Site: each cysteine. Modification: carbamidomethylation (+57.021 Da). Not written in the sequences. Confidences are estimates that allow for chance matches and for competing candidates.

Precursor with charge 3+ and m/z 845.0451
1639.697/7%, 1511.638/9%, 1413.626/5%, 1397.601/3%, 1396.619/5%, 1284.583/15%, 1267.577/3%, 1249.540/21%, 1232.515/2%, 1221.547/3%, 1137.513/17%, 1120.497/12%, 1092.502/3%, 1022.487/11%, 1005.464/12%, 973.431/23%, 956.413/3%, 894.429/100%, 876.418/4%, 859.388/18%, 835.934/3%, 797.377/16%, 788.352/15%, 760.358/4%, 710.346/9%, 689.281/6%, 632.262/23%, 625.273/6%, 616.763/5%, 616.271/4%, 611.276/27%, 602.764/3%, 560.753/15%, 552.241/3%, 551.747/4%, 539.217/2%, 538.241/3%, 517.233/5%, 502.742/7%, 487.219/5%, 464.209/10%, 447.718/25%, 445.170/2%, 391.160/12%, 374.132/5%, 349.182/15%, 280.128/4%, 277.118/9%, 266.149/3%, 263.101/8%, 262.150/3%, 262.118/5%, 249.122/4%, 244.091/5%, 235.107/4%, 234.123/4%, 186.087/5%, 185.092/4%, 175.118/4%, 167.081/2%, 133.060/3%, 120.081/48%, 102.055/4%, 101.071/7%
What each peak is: 175.118 (y1 +R); 262.150 (y2 +S); 349.182 (y3 +S); 464.209 (y4 +D); 611.276 (y5 +F); 710.346 (y6 +V); 797.377 (y7 +S); 894.429 (y8 +P); 447.718 (y8++); 1022.487 (y9 +Q); 1137.513 (y10 +D); 1284.583 (y11 +F); 1413.626 (y12 +E); 517.233 (b5); 632.262 (b6 +N(deam)); 689.281 (b7 +G); 788.352 (b8 +V); 859.388 (b9 +A); 973.431 (b10 +N); 487.219 (b10++); 1120.497 (b11 +F); 560.753 (b11++); 1249.540 (b12 +E); 625.273 (b12++); 1396.619 (b13 +F); 1511.638 (b14 +D); 1639.697 (b15 +Q); 876.418 (y8-H2O); 1005.464 (y9-NH3); 502.742 (y9-H2O++); 956.413 (b10-NH3); 551.747 (b11-H2O++); 552.241 (b11-NH3++); 1232.515 (b12-NH3); 616.271 (b12-H2O++); 616.763 (b12-NH3++); 760.358 (a8); 1092.502 (a11); 1221.547 (a12); 167.081 (int. PS-H2O); 185.092 (int. PS); 186.087 (int. AN); 234.123 (int. NF-CO); 235.107 (int. FD-CO); 244.091 (int. DQ); 249.122 (int. FE-CO); 262.118 (int. NF); 263.101 (int. FD); 277.118 (int. FE); 391.160 (int. NFE); 101.071 (Q immonium); 102.055 (E immonium); 120.081 (F immonium)
Suggested sequence: SRDGTN(deam)GVANFEFDQPSVFDSSR (near certain)
Modified residues: deamidation on N6
Molecular formula: C107H157N31O41
Monoisotopic mass: 2532.1153 Da
Precursor mass error: -0.7 ppm
Backbone bonds with an ion: 18 of 22
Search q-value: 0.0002
Protein: Photosystem II reaction center Psb28 protein (AXG93_903s1130, A0A176W136)
Taxon: Marchantia polymorpha
Measured neutral mass: 2532.113 Da
Order taken from the database: S1-T5

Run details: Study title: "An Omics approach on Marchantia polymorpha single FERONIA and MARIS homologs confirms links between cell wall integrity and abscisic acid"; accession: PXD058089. The sample is from Marchantia polymorpha. Experimental condition: run type: fraction series; material: thallus with rhizoids; pooled conditions: Tak-1, Tak-2, Mpfer-1, Mpmri-1; extract: strong cation exchange fractionation; fraction: SCX fraction 7. Cleavage enzyme: trypsin. Instrument: Q Exactive Plus; fragmentation: HCD.